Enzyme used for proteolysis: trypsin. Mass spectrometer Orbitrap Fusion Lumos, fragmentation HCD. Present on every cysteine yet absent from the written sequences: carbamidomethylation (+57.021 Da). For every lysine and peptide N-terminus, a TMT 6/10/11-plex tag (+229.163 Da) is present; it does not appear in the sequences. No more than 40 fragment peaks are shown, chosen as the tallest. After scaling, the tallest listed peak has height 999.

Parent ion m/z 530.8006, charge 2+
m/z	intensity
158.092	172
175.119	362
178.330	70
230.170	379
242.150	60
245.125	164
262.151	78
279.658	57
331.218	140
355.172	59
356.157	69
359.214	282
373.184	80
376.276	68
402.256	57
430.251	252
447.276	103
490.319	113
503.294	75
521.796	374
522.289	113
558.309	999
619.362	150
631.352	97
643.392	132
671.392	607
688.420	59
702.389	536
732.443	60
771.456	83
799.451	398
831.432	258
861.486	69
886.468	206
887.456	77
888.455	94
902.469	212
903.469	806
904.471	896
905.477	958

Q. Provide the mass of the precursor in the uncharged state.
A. The calculation (m/z − 1.00728) × 2 returns 1059.587 Da.

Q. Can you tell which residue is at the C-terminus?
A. It is arginine (R).

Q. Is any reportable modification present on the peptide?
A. Modifications to report: none.

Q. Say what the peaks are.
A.
558.309 b3
671.392 b4
702.389 y6
799.451 b5
230.170 intact tag
521.796 parent-H2O^2+
175.119 y1
359.214 b1
430.251 b2
158.092 y1-NH3
245.125 y2-NH3
331.218 a1
522.289 parent-NH3^2+
631.352 y5
771.456 a5
373.184 y3-NH3
262.151 y2
503.294 y4
242.150 internal QL
402.256 a2

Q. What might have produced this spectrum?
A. EAQLQSR
Probability correct: 0.99